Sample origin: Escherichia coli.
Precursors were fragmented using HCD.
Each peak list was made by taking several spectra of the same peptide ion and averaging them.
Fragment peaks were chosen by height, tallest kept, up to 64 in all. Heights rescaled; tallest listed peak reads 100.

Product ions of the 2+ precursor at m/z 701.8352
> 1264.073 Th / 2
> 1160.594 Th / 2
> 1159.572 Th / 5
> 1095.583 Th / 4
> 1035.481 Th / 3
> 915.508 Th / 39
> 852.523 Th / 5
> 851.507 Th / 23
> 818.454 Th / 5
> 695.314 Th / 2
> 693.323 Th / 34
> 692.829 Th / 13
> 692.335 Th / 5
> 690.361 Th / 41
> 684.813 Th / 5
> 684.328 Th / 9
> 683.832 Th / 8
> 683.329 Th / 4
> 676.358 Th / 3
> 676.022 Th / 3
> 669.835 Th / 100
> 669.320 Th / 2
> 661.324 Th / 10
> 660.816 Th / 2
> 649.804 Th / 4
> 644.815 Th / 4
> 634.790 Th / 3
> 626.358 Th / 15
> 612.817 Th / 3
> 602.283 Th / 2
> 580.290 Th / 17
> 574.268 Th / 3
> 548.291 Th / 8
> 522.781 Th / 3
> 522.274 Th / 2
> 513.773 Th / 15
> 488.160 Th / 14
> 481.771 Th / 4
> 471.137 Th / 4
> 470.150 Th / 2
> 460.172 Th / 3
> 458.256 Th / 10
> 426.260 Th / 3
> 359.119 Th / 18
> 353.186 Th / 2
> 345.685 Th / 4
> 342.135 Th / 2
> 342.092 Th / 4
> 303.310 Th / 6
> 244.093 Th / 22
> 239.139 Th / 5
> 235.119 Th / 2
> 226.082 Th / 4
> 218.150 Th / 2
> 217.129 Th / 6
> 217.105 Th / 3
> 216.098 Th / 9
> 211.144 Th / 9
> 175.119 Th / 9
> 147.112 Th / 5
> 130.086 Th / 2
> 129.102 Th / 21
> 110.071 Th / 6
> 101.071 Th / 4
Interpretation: NEDEPKPALM(+15.99)SR, very high, 99%
Mods: oxidation on M10
Elemental formula: C57H95N17O22S
Calculated mass: 1401.6558 Da
Share of listed intensity explained: 75%
Bond coverage: 8 of 11
Source protein: DNA topoisomerase 4 subunit A (parC, P0AFI2)
Location: 395-406
Ions assigned: y1 at 175.119; a2 at 216.098; a2 isotope at 217.105; b2-H2O at 226.082; b2 at 244.093; b3-NH3 at 342.092; internal DEP at 342.135; y6^2+ at 345.685; b3 at 359.119; y8-CH4SO^2+ at 426.260; y8^2+ at 458.256; a4 at 460.172; b4-H2O at 470.150; b4-NH3 at 471.137; b4 at 488.160; y9-H2O^2+ at 513.773; y4 at 522.274; y9^2+ at 522.781; y10-CH4SO^2+ at 548.291; y10^2+ at 580.290; y11-CH4SO^2+ at 612.817; y6-CH4SO at 626.358; y11^2+ at 644.815; p-CH4SO^2+ at 669.835; y6 at 690.361; p-H2O^2+ at 692.829; p-NH3^2+ at 693.323; y7 at 818.454; y8-CH4SO at 851.507; y8-CH4SO isotope at 852.523; y8 at 915.508; y10-CH4SO at 1095.583; y10 at 1159.572; y10 isotope at 1160.594